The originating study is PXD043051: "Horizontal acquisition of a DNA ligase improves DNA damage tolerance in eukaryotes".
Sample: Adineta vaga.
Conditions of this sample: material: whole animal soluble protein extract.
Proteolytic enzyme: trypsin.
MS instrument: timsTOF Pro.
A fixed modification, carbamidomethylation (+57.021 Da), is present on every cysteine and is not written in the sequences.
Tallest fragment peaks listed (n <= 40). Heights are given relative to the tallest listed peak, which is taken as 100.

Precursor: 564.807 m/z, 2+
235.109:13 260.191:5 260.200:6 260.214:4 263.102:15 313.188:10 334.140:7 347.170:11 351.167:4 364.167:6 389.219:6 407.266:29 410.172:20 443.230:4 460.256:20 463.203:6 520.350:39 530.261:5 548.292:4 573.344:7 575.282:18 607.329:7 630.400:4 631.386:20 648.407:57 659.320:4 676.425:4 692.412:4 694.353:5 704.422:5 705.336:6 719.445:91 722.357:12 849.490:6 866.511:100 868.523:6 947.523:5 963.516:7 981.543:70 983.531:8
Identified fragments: 260.20 y2, 407.27 y3, 520.35 y4, 648.41 y5, 719.45 y6, 866.51 y7, 981.54 y8, 263.10 b2, 410.17 b3, 722.36 b6, 631.39 y5-NH3, 849.49 y7-NH3, 963.52 y8-H2O, 463.20 b4-H2O, 705.34 b6-NH3, 235.11 a2, 694.35 a6, 313.19 internal AQL, 334.14 internal DFA, 347.17 internal FAQ, 389.22 internal QLF, 460.26 internal FAQL
Proposed sequence: FDFAQLFLK (high, 99%)
Modified residues: none
Calculated mass: 1127.6015 Da
Share of listed intensity explained: 84%
Backbone bonds with an ion: 7 of 8
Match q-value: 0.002
Order not shown by the fragments: L8-K9